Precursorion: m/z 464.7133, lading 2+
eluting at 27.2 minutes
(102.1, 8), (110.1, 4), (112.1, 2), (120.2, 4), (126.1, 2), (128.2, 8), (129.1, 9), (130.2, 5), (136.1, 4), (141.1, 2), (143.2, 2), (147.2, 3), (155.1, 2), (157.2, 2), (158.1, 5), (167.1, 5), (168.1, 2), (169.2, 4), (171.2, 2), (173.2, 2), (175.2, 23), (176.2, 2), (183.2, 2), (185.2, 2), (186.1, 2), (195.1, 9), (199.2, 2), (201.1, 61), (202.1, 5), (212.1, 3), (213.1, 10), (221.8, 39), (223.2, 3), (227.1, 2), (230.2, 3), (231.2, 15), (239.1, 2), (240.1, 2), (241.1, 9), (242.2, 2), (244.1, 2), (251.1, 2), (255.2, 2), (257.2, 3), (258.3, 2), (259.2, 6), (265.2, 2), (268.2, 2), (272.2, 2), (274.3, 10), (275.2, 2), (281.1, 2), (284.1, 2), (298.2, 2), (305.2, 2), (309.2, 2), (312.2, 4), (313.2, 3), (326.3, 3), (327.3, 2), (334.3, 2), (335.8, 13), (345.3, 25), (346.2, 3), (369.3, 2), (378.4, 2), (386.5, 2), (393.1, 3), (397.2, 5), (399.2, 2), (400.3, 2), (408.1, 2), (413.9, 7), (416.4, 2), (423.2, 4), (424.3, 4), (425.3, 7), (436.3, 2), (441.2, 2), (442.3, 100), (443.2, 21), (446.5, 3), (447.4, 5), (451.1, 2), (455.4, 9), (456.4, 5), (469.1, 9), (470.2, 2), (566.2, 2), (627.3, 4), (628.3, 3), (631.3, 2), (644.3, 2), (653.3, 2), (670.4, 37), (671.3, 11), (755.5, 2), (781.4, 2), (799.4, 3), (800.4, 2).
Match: EEC(+125.05)PAVR 0.99
Modifications: N-ethylmaleimide on C3 | Calculated mass: 927.4120 Da | Mass error: +0.0 ppm | Intensity explained: 54% | Bonds covered: 6 of 6 | Observed mass: 927.412 Da
Peak annotations: a(1) 102.1; y(1)-NH3 158.1; y(1) 175.2; y(4)^2 221.8; a(2) 231.2; b(2)-H2O 241.1; y(2)-NH3 257.2; b(2) 259.2; y(2) 274.3; y(5)^2 335.8; y(3) 345.3; y(4)-NH3 425.3; y(4) 442.3; y(4) isotope 443.2; b(3)-H2O 469.1; b(4)-H2O 566.2; y(5) 670.4; y(5) isotope 671.3; y(6) 799.4

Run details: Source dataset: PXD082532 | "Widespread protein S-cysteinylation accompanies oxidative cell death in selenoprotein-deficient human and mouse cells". Organisms in this study: Homo sapiens and Mus musculus. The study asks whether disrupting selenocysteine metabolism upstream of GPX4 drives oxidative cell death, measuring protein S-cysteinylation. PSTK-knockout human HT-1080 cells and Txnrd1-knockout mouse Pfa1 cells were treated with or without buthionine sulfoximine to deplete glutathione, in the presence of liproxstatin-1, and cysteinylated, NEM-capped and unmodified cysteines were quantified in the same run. Experimental condition: extract: in-gel tryptic digest. Digestion of the proteins employed trypsin. Precursors were fragmented using HCD; instrument: Orbitrap Fusion Lumos. The fragment scans are low resolution (about ±0.5 m/z).